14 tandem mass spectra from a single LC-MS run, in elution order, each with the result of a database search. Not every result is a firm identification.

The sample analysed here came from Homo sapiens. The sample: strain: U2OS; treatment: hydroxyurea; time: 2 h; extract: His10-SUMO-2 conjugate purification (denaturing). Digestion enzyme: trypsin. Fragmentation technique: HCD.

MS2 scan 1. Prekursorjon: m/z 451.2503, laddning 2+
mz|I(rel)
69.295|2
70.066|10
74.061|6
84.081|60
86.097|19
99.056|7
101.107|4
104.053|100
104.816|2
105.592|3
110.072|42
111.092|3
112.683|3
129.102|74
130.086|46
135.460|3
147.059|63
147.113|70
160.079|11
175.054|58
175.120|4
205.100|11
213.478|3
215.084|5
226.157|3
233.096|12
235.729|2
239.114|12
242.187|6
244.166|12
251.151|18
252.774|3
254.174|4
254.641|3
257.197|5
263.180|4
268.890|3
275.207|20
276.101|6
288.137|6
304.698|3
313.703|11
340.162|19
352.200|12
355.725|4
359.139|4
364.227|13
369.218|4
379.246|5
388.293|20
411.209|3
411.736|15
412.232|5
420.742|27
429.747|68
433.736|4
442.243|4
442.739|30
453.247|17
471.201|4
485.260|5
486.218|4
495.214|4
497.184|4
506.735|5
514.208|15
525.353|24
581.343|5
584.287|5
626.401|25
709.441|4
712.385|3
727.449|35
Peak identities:
immonium M: 104.053
y1-18: 129.102
y1: 147.113
a1: 147.059
immonium K-17: 84.081
b1: 175.054
y1-17: 130.086
immonium H: 110.072
y6: 727.449
p-17^2+: 442.739
y5: 626.401
y4: 525.353
y2: 275.207
y3: 388.293
immonium L/I: 86.097
int. TTH: 340.162
int. HL: 251.151
int. TTHL: 453.247
b4: 514.208
y6^2+: 364.227
int. TH: 239.114
int. THL: 352.200
y5^2+: 313.703
int. LK: 242.187
b2: 276.101
immonium T: 74.061
y2-18: 257.197
int. HLK: 379.246
p-18^2+: 442.243
y4^2+: 263.180
b3-18: 359.139
immonium K: 101.107
y6-18: 709.441
y5-18^2+: 304.698
Possible sequences:
  [Carbamyl]-MTTHLKK, 0.99

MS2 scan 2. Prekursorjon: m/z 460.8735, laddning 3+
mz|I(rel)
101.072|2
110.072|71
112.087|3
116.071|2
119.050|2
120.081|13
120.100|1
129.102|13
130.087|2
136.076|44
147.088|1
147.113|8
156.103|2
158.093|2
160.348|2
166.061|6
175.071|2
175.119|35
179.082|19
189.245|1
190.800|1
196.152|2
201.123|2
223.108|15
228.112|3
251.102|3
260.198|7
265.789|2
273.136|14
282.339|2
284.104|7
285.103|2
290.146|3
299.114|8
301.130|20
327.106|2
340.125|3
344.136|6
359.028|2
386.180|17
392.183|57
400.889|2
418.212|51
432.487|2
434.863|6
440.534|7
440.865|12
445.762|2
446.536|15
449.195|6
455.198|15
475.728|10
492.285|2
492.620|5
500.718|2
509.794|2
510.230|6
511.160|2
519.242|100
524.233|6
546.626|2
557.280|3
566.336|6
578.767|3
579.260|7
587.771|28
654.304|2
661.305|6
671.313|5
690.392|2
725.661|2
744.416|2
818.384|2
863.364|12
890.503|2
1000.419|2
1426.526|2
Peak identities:
y8^2+: 519.242
immonium H: 110.072
y9^3+: 392.183
immonium Y: 136.076
y1: 175.119
y9^2+: 587.771
a1: 179.082
p-17^3+: 455.198
immonium F: 120.081
y7^2+: 475.728
y9-17^2+: 579.260
b2: 344.136
int. HSD: 340.125
y9-18^2+: 578.767
immonium R-17: 112.087
y2: 290.146
y4-17: 557.280
y6-17: 818.384
immonium Q: 101.072
y1-17: 158.093
Possible sequences:
  [Carbamyl]-YHSDFNRQDR, 0.95
  [Carbamyl]-YHSDFNQRDR, 0.05
The peaks leave doubt about the order of one residue pair.

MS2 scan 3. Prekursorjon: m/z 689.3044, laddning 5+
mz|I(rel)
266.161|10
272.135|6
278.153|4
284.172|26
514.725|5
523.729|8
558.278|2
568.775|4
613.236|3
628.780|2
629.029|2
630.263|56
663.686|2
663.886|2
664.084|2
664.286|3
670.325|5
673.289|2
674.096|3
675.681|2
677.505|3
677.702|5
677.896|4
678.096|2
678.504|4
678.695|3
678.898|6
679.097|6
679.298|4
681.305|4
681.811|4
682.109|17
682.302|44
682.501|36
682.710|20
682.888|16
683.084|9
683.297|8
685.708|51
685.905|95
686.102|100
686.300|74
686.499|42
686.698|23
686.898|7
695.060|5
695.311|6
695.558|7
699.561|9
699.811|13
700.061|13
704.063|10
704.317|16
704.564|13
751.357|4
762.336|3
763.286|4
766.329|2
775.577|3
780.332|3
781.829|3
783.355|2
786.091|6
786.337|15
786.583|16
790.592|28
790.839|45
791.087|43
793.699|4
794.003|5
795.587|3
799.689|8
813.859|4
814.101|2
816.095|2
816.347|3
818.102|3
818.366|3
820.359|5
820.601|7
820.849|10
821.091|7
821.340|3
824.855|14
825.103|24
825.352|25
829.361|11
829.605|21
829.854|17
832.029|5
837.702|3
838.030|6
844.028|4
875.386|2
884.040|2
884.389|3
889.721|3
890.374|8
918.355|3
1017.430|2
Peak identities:
p-17^5+ M+1: 686.102
p-17^5+: 685.905
p-17^5+ M+2: 686.300
b5: 630.263
b11-17^2+: 682.302
p-17^5+ M+3: 686.499
y2: 284.172
y2-18: 266.161
y9^2+: 523.729
b20^3+: 799.689
b2: 272.135
b22^3+ M+1: 838.030
y9-18^2+: 514.725
y5: 670.325
b11-18^2+: 681.811
y4^2+: 278.153
b9^2+: 568.775
b5-17: 613.236
b22^3+: 837.702
int. RSWQ: 558.278
y6-18: 783.355
Possible sequences:
  RDWGDHGRREDDRSWQGTADGGMMDRDHK, 0.90

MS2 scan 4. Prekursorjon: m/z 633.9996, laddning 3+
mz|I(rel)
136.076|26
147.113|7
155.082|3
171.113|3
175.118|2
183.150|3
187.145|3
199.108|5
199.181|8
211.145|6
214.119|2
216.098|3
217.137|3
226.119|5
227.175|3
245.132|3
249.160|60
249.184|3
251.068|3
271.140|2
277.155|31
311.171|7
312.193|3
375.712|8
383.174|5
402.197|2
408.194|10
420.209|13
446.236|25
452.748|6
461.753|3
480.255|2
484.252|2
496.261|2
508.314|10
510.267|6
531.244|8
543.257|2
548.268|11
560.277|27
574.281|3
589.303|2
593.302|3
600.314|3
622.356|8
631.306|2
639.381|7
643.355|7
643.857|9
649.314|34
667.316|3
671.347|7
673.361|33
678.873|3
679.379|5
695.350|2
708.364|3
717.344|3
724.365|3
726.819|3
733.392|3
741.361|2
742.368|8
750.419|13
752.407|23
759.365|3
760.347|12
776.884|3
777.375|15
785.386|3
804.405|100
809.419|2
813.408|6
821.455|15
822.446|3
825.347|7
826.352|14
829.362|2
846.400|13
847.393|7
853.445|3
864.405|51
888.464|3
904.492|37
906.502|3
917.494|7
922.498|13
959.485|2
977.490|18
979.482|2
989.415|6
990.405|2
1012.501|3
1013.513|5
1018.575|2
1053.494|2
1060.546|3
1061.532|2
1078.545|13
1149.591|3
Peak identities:
y8: 864.405
b9-18: 904.492
y6: 649.314
y9: 977.490
y7: 777.375
b8: 821.455
b7: 750.419
y10: 1078.545
b9: 922.498
y4: 420.209
y8-18: 846.400
y7-17: 760.347
y5: 548.268
b5: 508.314
y5-17: 531.244
b6: 622.356
int. PVN: 311.171
y1: 147.113
int. PVNQA: 510.267
b2: 211.145
a2: 183.150
b3: 312.193
y7-18: 759.365
b7-17: 733.392
y9-18: 959.485
y4-18: 402.197
y6-18: 631.306
Possible sequences:
  LPTPVNQATLSQTQGSEK picked at isotope +1, 0.90

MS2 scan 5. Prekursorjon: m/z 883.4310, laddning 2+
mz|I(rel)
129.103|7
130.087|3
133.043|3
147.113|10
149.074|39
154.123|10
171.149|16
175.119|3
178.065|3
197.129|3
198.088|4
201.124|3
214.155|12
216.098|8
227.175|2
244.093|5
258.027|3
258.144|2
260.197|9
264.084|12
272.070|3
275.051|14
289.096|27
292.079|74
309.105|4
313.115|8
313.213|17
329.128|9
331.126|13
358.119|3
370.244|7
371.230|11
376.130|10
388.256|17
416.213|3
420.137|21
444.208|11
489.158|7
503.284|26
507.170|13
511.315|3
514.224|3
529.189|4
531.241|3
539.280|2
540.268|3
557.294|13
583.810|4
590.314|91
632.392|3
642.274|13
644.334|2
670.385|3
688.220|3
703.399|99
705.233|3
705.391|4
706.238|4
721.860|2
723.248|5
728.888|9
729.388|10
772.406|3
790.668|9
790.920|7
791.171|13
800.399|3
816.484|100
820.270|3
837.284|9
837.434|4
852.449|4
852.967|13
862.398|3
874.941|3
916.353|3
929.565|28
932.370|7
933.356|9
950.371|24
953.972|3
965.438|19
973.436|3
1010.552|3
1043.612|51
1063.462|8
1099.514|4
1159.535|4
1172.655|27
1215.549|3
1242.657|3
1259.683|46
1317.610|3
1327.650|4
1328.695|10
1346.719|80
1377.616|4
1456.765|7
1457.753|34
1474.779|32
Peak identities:
y7: 816.484
y6: 703.399
y5: 590.314
y12: 1346.719
b2: 292.079
y9: 1043.612
y11: 1259.683
y13-17: 1457.753
y13: 1474.779
y8: 929.565
int. C[Carbamidomethyl]Q: 289.096
y10: 1172.655
y4: 503.284
b8: 950.371
b3: 420.137
y3: 388.256
int. SEN: 331.126
b4: 507.170
a2: 264.084
y3-17: 371.230
int. SENI: 444.208
y1: 147.113
int. C[Carbamidomethyl]QS: 376.130
y13-18^2+ M+1: 729.388
b7: 837.284
y13-18^2+: 728.888
y2: 260.197
int. QS: 216.098
int. SEN-18: 313.115
b9: 1063.462
b4-18: 489.158
y13-18: 1456.765
y3-18: 370.244
b8-18: 932.370
y1-18: 129.103
int. EN: 244.093
b6: 723.248
int. QS-18: 198.088
y11-17: 1242.657
immonium C(cam): 133.043
int. C[Carbamidomethyl]QS-18: 358.119
b6-18: 705.233
y1-17: 130.087
int. LS: 201.124
int. II: 227.175
Possible sequences:
  MC[Carbamidomethyl]QSSENIILSDQIK, 0.99

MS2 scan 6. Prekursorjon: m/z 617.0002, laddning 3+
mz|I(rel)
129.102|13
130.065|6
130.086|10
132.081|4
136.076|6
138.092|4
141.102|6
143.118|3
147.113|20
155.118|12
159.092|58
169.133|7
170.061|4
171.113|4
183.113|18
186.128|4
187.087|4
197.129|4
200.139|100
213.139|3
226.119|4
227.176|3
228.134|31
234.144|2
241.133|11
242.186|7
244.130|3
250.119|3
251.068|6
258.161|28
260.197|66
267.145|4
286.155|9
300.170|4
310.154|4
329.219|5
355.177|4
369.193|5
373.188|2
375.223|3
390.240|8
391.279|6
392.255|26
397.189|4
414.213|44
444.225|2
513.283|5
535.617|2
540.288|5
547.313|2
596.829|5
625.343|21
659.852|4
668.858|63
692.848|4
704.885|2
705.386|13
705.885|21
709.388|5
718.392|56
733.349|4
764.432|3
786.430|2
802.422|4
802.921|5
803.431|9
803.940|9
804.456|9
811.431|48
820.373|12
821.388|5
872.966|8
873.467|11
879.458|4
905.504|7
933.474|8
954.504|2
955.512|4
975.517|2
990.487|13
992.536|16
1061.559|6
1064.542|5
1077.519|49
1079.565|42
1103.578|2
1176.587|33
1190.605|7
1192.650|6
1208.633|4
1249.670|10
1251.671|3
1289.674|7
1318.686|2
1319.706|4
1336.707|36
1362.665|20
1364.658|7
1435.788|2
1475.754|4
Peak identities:
a2: 200.139
y2: 260.197
y13^2+: 668.858
immonium W: 159.092
y14^2+: 718.392
y15^2+: 811.431
b3: 414.213
y10: 1079.565
y13: 1336.707
b2: 228.134
int. WV-28: 258.161
y12^2+: 625.343
y1: 147.113
y9: 992.536
y1-18: 129.102
y12: 1249.670
y1-17: 130.086
y7: 804.456
int. WV: 286.155
y8: 905.504
y2-18: 242.186
y10-18: 1061.559
y11: 1192.650
y10^2+: 540.288
y15-17^2+: 802.921
b4: 513.283
y14-18^2+: 709.388
y11^2+: 596.829
int. VSG-18: 226.119
int. LW: 300.170
b3-17: 397.189
y13-18^2+: 659.852
int. WVS-18: 355.177
y15-18^2+: 802.422
int. GL: 171.113
int. VSG: 244.130
y3: 375.223
int. GL-28: 143.118
y13-18: 1318.686
y9-17: 975.517
y5: 547.313
int. WVS: 373.188
Possible sequences:
  NLWVSGLSSTTRATDLK, 0.99

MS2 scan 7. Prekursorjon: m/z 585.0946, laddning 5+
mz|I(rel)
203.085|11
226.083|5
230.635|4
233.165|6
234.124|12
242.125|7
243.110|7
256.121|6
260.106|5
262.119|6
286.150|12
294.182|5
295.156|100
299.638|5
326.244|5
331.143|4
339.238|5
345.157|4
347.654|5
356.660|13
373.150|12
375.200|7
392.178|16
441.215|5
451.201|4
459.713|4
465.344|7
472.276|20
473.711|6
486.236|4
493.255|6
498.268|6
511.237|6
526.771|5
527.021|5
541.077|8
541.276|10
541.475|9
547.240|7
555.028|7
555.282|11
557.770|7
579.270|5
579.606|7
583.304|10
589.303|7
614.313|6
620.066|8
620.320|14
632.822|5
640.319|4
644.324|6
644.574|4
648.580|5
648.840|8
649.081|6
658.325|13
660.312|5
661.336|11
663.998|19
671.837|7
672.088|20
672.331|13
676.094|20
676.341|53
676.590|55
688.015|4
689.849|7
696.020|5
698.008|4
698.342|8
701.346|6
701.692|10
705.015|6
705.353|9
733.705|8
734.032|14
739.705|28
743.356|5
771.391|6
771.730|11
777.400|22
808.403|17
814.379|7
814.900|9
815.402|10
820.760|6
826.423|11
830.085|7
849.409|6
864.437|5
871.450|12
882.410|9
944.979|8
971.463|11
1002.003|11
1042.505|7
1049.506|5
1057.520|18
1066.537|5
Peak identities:
y4^2+: 295.156
y17^3+: 739.705
y18^3+: 777.400
y15^3+: 663.998
y2-18: 286.150
y19^3+: 826.423
b2: 203.085
y16^3+: 701.692
y4: 589.303
y6-18: 814.379
int. NFL: 375.200
y20^3+: 864.437
y9^2+: 632.822
y3^2+: 230.635
b3: 331.143
Possible sequences:
  AMQNFLNLPEVERDRIYQDERER, 0.90

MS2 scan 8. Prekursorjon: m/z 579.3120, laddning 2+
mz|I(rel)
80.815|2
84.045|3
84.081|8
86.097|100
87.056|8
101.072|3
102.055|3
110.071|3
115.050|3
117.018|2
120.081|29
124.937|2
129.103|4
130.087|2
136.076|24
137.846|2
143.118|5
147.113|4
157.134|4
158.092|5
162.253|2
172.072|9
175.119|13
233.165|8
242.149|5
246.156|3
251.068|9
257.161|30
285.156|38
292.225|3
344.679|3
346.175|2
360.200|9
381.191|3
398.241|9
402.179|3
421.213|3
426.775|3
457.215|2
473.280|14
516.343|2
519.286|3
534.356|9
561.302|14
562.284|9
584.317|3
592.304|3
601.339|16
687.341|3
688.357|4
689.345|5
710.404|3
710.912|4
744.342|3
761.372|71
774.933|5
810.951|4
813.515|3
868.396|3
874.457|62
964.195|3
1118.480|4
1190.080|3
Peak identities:
immonium L/I: 86.097
y6: 761.372
y7: 874.457
y5: 601.339
y4: 473.280
y1: 175.119
y3: 360.200
immonium N: 87.056
y1-17: 158.092
int. QL: 242.149
y6^2+: 381.191
y6-17: 744.342
y5-17: 584.317
immonium Q-17: 84.045
immonium Q: 101.072
int. IC[Carbamidomethyl]Q: 402.179
y2: 246.156
Possible sequences:
  [Acetyl]-AGIIC[Carbamidomethyl]QLNAR, 0.99

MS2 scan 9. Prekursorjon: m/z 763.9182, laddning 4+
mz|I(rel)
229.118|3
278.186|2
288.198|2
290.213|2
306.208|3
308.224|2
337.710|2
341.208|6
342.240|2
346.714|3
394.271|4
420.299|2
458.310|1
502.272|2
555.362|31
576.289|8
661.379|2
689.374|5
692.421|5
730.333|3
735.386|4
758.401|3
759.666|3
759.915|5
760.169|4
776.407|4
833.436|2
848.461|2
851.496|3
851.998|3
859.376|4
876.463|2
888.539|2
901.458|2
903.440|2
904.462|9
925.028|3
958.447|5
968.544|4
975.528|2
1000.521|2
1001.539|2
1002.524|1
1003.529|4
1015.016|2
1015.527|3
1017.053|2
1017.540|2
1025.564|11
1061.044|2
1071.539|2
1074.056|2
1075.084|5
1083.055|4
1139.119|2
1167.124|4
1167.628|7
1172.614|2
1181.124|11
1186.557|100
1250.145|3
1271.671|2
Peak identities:
y5: 555.362
y18^2+: 1025.564
b21^2+: 1181.124
b8: 904.462
b5: 576.289
b6: 689.374
y19^2+: 1075.084
p-17^4+ M+1: 759.915
y6: 692.421
p-17^4+ M+2: 760.169
y17^2+: 968.544
b19^2+: 1083.055
b9: 1003.529
b7: 776.407
y6^2+: 346.714
p-17^4+: 759.666
y15^2+ M+1: 851.998
b7-18: 758.401
y16^2+: 925.028
y15^2+: 851.496
b22^3+: 833.436
y8: 888.539
y18-17^2+: 1017.053
a6: 661.379
b19-18^2+: 1074.056
y5^2+: 278.186
y20^2+: 1139.119
b21-17^2+: 1172.614
b9^2+: 502.272
y4: 458.310
Possible sequences:
  RFGTNISQVNSFVNLRETTPVHPLLGR, 0.90

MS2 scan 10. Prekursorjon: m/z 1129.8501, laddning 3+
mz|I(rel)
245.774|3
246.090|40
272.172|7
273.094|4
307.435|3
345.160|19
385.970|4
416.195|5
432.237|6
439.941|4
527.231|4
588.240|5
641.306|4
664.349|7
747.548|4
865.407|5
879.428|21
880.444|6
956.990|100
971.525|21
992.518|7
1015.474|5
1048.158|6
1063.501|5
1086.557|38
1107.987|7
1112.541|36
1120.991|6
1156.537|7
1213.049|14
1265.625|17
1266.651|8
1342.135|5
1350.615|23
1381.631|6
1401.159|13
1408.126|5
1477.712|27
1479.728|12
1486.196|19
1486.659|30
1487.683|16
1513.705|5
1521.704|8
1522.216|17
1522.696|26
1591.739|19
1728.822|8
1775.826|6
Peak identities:
b2: 246.090
y13: 1477.712
y24^2+: 1350.615
y8: 879.428
b3: 345.160
y27^2+: 1486.196
y14: 1591.739
y11: 1265.625
y28^2+ M+1: 1522.216
y22^2+: 1213.049
y15: 1728.822
y28^2+: 1521.704
y6: 664.349
y9: 992.518
y2: 272.172
b6: 588.240
b4: 416.195
Possible sequences:
  MNVAGDVFQNGESATHHNPDSWISQSASFPR picked at isotope +1, 0.90

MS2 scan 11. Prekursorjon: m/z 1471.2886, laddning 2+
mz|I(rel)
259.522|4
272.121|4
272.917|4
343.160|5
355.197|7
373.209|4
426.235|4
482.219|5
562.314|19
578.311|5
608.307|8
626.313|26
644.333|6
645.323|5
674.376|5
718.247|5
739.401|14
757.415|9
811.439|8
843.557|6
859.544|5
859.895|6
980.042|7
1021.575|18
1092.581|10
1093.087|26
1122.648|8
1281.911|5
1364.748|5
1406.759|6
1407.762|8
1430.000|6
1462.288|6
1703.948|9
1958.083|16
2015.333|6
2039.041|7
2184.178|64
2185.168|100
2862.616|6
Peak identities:
y20: 2185.168
y20^2+: 1093.087
b7-18: 626.313
y9: 1021.575
b8-18: 739.401
y15: 1703.948
b8: 757.415
y7: 811.439
y10: 1122.648
y18^2+: 980.042
p-18^2+: 1462.288
b7: 644.333
y12: 1364.748
y6: 674.376
int. SLTA: 373.209
b3: 272.121
Possible sequences:
  AAESLTAIPEPASPQ[Deamidated]LLETPIHASQIQK, 0.55
  AAESLTAIPEPASPQLLETPIHASQIQK picked at isotope +1, 0.35
Deamidation and a 13C precursor both add about 1 Da.

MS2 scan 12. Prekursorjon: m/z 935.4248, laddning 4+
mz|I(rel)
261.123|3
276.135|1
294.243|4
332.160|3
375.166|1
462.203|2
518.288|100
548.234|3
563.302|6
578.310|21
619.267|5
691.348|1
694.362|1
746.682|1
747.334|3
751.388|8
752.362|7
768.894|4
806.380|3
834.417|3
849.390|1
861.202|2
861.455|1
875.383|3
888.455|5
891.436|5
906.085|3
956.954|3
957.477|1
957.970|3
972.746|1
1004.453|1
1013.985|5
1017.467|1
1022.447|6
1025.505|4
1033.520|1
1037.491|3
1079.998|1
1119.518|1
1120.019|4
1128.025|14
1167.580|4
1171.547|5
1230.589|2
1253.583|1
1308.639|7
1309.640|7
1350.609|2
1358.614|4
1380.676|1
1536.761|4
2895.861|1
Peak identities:
y21^2+: 1128.025
y7: 751.388
y21^3+: 752.362
b10: 1022.447
y19^2+: 1013.985
b6: 619.267
y22^2+: 1171.547
y8: 888.455
y17^2+: 891.436
y25^2+: 1358.614
y15^2+: 768.894
y9: 1025.505
y11: 1167.580
y15: 1536.761
b8: 747.334
b9: 875.383
int. PYA: 332.160
b5: 548.234
y16^2+: 834.417
y18^2+: 956.954
y25^3+: 906.085
y13: 1380.676
int. PNY: 375.166
y6: 694.362
b11: 1119.518
b10-18: 1004.453
int. GAF: 276.135
Possible sequences:
  TDPYAAGAQFPNYSPMNMNMGVNVAAHHGPGAFFR picked at isotope +1, 0.60
  TDPYAAGAQFPN[Deamidated]YSPMNMNMGVNVAAHHGPGAFFR, 0.30

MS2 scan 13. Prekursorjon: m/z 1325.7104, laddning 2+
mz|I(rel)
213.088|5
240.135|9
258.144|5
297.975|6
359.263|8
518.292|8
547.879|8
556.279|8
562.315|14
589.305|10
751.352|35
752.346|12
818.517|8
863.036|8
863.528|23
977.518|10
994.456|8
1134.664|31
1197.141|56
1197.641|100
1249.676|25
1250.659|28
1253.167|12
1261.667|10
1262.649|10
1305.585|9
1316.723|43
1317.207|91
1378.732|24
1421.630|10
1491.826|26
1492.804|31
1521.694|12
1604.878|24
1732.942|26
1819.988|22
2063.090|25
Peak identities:
y22^2+ M+1: 1197.641
p-17^2+: 1317.207
y22^2+: 1197.141
p-18^2+: 1316.723
y10: 1134.664
y16: 1732.942
y13: 1491.826
y11: 1249.676
y12: 1378.732
y14: 1604.878
y17: 1819.988
b5: 589.305
b2-18: 240.135
y3: 359.263
y7: 818.517
b2: 258.144
Possible sequences:
  EKPSFELSGALLEDTNTFRGVVIK, 0.90

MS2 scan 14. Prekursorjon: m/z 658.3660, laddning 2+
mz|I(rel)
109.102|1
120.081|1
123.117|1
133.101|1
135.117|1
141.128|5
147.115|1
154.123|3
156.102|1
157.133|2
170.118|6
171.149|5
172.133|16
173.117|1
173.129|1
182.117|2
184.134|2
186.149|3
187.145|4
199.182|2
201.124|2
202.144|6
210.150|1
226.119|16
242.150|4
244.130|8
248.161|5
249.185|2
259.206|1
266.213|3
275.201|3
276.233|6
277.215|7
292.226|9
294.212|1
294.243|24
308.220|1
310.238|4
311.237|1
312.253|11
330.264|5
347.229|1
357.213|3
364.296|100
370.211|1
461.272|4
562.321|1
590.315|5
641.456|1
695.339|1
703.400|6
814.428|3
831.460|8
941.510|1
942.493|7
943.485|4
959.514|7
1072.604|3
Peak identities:
b2-18: 226.119
b2: 244.130
y7: 831.460
y8: 959.514
y8-17: 942.493
y6: 703.400
y2: 248.161
y5: 590.315
y4: 461.272
y9: 1072.604
y7-17: 814.428
b3: 357.213
y3: 347.229
y8-18: 941.510
int. LQQ: 370.211
y1: 147.115
Possible sequences:
  [Carbamyl]-SLLQQLENVTK, 0.99